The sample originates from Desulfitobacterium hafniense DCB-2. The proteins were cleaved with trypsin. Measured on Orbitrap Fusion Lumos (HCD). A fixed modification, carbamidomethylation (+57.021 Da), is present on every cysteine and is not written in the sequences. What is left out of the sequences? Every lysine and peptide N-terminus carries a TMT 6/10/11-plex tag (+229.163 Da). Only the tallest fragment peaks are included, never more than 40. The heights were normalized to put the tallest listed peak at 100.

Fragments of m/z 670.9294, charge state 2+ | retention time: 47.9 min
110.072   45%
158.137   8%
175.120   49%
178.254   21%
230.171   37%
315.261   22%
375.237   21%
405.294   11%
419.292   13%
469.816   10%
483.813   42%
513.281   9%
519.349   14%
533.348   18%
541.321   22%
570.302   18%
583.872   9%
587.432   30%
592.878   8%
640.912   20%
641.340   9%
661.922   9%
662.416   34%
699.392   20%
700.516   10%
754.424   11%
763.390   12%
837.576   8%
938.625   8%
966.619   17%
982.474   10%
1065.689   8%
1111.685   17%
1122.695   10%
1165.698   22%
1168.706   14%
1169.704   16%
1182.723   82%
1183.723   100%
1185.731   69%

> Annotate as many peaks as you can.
{"y(1)": 175.120, "imm. H": 110.072, "b(4)++": 483.813, "cleaved tag": 230.171, "precursor-NH3++": 662.416, "b(1)": 587.432, "y(3)": 375.237, "b(5)++": 533.348, "b(4)": 966.619, "y(6)": 754.424, "b(2)": 700.516, "b(6)++": 583.872, "y(5)": 641.340, "precursor-H2O++": 661.922, "a(4)": 938.625, "b(3)": 837.576, "b(5)": 1065.689}

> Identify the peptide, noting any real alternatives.
KLHEVTR
Confidence in the match: 99%